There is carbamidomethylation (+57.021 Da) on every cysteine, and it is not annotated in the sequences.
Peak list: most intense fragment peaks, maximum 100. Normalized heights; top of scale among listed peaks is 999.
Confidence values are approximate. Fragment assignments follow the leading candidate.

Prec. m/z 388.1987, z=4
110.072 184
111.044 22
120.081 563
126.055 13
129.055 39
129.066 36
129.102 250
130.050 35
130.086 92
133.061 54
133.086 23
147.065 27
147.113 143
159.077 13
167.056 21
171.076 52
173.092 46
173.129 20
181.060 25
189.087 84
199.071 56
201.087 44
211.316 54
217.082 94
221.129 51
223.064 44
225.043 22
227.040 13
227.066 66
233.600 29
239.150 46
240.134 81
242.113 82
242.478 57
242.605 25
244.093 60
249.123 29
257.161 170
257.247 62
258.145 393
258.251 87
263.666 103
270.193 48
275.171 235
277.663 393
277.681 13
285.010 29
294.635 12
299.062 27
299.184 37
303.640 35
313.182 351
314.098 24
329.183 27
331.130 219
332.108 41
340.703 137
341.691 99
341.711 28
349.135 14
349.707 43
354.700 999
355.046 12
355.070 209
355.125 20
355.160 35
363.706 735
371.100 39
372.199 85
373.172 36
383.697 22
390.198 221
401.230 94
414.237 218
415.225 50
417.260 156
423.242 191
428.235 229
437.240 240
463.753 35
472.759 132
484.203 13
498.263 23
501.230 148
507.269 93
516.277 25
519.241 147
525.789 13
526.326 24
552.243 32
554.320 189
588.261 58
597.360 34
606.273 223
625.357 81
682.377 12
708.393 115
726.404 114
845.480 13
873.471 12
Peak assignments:
mz,ion
110.072,imm H
120.081,imm F
129.102,y1-H2O
130.086,y1-NH3
147.113,y1
159.077,int(AS)
173.092,int(AT)
189.087,int(SE-CO)
199.071,int(SE-H2O)
217.082,int(SE)
221.129,int(TF-CO)
244.093,int(DQ)
249.123,int(TF)
257.161,y2-H2O
258.145,y2-NH3
270.193,b2
275.171,y2
277.663,b4(2+)
294.635,y5-H2O(2+)
303.640,y5(2+)
313.182,b5(2+)
314.098,int(SED-H2O)
332.108,int(SED)
354.700,b6-H2O(2+)
363.706,b6(2+)
373.172,y3-NH3
383.697,p-H2O(4+)
390.198,y3
417.260,b3
428.235,b7-H2O(2+)
437.240,b7(2+)
463.753,b8-H2O(2+)
472.759,b8(2+)
501.230,y4-H2O
507.269,b9-H2O(2+)
516.277,b9(2+)
519.241,y4
526.326,a4
554.320,b4
588.261,y5-H2O
597.360,a5
606.273,y5
625.357,b5
708.393,b6-H2O
726.404,b6
845.480,a7
873.471,b7
Sequence: RLFHATFASEDQK
Match probability: 0.99
Alternative assignments: nothing close
PTMs: none
Molecular formula: C69H104N20O21
Theoretical neutral mass: 1548.7685 Da
Mass error: -1.8 ppm
Intensity explained: 72%
Backbone bonds with an ion: 11 of 12
Measured neutral mass: 1548.766 Da
Order taken from the database: R1-L2

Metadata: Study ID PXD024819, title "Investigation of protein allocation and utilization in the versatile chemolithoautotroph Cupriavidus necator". Organism(s): Cupriavidus necator H16. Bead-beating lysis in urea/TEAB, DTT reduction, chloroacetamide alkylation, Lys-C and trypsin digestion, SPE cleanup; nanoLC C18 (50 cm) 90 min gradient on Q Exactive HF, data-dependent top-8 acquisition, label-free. Experimental condition: strain: H16 (DSM 428); genome: GCA_000009285.2; material: whole cells; setting: chemostat steady state; medium: minimal medium, ammonium limitation (fructose carbon source); dilution rate: 0.20 per hour. The digestion used trypsin. Tandem mass spectra were obtained on Q Exactive HF by means of HCD fragmentation.